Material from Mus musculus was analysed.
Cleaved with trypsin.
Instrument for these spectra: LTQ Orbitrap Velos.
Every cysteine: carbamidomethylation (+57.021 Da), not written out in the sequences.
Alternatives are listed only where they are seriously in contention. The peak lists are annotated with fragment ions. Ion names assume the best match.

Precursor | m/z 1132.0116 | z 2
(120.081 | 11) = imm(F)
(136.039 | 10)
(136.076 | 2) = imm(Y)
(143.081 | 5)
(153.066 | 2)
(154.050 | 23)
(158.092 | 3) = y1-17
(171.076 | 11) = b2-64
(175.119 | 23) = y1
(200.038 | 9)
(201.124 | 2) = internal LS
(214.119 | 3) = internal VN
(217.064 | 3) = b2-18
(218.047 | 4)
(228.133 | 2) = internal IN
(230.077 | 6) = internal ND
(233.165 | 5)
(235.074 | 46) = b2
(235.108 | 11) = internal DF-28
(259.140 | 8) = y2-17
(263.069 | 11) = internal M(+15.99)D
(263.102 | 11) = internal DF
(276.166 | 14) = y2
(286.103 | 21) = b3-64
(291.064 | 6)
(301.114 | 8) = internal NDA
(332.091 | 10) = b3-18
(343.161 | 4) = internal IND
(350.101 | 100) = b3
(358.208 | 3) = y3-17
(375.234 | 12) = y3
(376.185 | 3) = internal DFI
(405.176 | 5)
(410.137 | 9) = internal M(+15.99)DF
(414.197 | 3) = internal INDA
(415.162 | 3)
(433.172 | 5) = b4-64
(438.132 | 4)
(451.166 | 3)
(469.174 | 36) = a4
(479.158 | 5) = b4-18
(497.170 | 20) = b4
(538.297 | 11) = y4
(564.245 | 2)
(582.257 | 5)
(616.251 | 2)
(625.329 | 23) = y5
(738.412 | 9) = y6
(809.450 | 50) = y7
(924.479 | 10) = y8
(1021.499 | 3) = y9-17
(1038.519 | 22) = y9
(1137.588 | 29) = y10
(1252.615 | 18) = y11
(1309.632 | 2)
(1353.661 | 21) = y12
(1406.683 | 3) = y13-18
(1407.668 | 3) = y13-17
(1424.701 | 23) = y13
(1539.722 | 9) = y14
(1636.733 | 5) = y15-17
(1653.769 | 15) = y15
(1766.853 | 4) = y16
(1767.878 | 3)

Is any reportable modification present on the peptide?
The answer is yes: oxidation on M2.

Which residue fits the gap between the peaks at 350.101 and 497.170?
That is a gap of 147.069, so it matches phenylalanine (F) (residue mass 147.068).

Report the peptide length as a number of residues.
20 residues.

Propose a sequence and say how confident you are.
SM(+15.99)DFINDATDVNDALSYVTR (0.99)

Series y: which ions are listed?
y1, y2, y3, y4, y5, y6, y7, y8, y9, y10, y11, y12, y13, y14, y15 and y16.

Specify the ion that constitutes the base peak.
The ion b3 gives the peak at m/z 350.101; it corresponds to the first 3 residues (SMD), charge 1+.

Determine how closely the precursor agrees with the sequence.
The mass error is -1.1 ppm, as the calculated m/z is 1132.0128.